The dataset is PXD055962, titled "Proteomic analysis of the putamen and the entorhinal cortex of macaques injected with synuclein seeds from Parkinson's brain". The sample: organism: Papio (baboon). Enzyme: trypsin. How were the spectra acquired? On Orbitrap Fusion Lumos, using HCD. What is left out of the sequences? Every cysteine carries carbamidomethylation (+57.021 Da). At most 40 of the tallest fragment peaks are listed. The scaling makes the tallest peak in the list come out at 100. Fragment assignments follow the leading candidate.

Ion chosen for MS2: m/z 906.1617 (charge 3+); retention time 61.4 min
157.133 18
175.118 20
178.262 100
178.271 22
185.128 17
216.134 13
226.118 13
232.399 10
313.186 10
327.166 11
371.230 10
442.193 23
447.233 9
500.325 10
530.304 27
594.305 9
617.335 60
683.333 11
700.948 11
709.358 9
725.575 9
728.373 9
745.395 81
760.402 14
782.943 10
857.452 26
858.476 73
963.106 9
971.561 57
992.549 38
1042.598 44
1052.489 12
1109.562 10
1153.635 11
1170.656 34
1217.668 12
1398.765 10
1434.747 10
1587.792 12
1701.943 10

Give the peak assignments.
a2 (157.133); y1 (175.118); b2 (185.128); internal SK (216.134); internal PQ (226.118); internal SKP (313.186); internal PQT (327.166); b4 (371.230); internal PQTD (442.193); y5 (530.304); y6 (617.335); internal PQTDLQ (683.333); y7-NH3 (728.373); y7 (745.395); y8 (858.476); y9 (971.561); b10 (992.549); y10 (1042.598); y11-NH3 (1153.635); y11 (1170.656); b12 (1217.668); y13 (1398.765)

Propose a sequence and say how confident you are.
IAVSKPNGPQPQTDLQALLQSGAQVR
Chance of being right: 99%

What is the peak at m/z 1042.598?
The ion y10 accounts for m/z 1042.598: the last 10 residues (ALLQSGAQVR), charge 1+.

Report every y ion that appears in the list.
y1, y5, y6, y7, y8, y9, y10, y11 and y13.

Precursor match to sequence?
-1.3 ppm, based on a calculated m/z of 906.1629.

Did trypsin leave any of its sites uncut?
The peptide contains none.